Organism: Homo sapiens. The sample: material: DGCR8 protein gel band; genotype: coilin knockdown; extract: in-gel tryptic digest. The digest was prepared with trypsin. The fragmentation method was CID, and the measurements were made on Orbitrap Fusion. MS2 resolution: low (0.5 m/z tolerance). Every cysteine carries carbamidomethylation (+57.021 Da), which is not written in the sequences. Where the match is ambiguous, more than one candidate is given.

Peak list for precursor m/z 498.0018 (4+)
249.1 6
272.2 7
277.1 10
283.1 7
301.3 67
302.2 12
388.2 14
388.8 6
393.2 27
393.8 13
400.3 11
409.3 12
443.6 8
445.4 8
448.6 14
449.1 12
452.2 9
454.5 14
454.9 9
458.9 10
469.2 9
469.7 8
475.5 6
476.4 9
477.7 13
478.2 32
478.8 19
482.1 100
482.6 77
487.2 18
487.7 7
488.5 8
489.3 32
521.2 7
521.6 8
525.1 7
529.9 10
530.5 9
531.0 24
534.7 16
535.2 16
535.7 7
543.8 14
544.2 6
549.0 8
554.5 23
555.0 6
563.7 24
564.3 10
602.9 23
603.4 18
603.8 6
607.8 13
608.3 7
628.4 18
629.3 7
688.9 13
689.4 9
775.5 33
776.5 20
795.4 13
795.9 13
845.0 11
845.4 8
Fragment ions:
b2	272.2
y3-H2O	283.1
y3	301.3
b7²⁺	393.2
y4	400.3
b3	409.3
b9-H2O²⁺	478.2
b9²⁺	487.2
y11²⁺	602.9
b11²⁺	607.8
y6	628.4
y6+i	629.3
y13²⁺	688.9
y7	775.5
y7+i	776.5
b14²⁺	795.4
b15²⁺	845.0
Rank 1: RN[Deamidated]HGM[Oxidation]GDTSIKFEVVPGK
Probability: 0.85
Other contenders: RN[Deamidated]H[Oxidation]GMGDTSIKFEVVPGK [0.10]
These differ only in where the modification sits.
Intensity explained: 33% | Protein: Microprocessor complex subunit DGCR8 (DGCR8, Q8WYQ5) | Position in protein: 630-647 | Neutral mass: 1987.978 Da | Order not shown by the fragments: R1-N2, G4-M5, G6-D7, T8-S9, I10-K11, E13-V14, P16-K18